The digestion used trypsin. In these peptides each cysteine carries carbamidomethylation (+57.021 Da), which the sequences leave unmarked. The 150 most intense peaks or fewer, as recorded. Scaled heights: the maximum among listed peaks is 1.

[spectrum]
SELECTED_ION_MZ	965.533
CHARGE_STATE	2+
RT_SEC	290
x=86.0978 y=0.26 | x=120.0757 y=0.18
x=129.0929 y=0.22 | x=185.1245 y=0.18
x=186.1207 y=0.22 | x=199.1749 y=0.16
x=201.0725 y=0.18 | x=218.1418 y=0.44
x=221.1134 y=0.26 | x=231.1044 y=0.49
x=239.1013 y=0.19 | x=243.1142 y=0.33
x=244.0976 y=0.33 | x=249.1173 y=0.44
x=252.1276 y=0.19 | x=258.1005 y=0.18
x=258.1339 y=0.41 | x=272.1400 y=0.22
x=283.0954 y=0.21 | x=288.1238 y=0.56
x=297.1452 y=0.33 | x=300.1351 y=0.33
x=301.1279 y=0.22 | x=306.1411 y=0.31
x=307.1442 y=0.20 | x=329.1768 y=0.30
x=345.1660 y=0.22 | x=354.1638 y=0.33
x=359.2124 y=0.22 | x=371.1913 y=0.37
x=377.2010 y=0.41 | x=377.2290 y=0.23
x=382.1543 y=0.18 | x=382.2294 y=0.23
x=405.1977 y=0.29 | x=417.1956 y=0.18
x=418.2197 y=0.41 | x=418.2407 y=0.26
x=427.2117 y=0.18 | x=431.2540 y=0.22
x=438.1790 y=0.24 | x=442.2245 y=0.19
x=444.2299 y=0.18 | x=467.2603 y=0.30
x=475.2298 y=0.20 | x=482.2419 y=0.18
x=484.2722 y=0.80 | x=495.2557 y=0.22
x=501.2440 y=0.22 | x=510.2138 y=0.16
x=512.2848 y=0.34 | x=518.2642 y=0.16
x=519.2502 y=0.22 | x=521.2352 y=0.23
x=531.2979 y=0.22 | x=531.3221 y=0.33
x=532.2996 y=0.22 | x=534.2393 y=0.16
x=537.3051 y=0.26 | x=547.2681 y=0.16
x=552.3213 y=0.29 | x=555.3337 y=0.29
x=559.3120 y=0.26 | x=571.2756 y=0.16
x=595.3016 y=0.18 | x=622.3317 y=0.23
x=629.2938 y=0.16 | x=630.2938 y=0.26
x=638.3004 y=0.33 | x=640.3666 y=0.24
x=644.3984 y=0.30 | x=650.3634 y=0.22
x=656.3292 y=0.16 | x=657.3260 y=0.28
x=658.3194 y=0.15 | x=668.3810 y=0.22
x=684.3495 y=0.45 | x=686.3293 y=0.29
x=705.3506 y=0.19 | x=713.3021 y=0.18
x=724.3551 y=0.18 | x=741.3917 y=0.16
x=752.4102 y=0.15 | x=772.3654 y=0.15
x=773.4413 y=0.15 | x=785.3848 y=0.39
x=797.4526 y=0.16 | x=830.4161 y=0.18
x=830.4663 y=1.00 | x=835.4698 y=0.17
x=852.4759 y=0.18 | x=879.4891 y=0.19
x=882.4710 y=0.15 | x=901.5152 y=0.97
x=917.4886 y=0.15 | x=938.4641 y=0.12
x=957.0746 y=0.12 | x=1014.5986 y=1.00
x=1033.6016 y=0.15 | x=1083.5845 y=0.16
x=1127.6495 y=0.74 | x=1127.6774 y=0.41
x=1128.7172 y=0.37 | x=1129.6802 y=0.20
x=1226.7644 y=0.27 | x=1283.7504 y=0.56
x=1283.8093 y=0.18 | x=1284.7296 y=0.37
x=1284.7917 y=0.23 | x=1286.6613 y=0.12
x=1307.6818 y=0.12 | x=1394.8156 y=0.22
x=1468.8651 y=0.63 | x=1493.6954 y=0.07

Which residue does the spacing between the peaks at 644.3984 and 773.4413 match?
gap=129.0429; residue=glutamate (E); residue mass=129.0426

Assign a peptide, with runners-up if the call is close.
FTGVGGQGVLLAGEILAEAK - 99%

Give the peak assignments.
immonium L/I: 86.0978
internal GGQG: 300.1351
b_3: 306.1411
y_3-H2O: 329.1768
y_4: 418.2407
b_5-H2O: 444.2299
b_6-H2O: 501.2440
b_6: 519.2502
y_5: 531.3221
y_11-H2O 2+: 555.3337
b_7-H2O: 629.2938
b_7-NH3: 630.2938
y_6: 644.3984
b_8-H2O: 686.3293
y_7: 773.4413
b_9-H2O: 785.3848
y_8: 830.4663
y_9: 901.5152
y_10: 1014.5986
b_12-NH3: 1083.5845
y_11: 1127.6774
y_12: 1226.7644
y_13: 1283.7504
b_14: 1286.6613
y_14-NH3: 1394.8156
y_15: 1468.8651

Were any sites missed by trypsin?
Missed cleavages: none.

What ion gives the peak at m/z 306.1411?
m/z 306.1411 is due to b_3, that is, the first 3 residues (FTG), charge 1+.

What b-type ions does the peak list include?
b3, b6 and b14.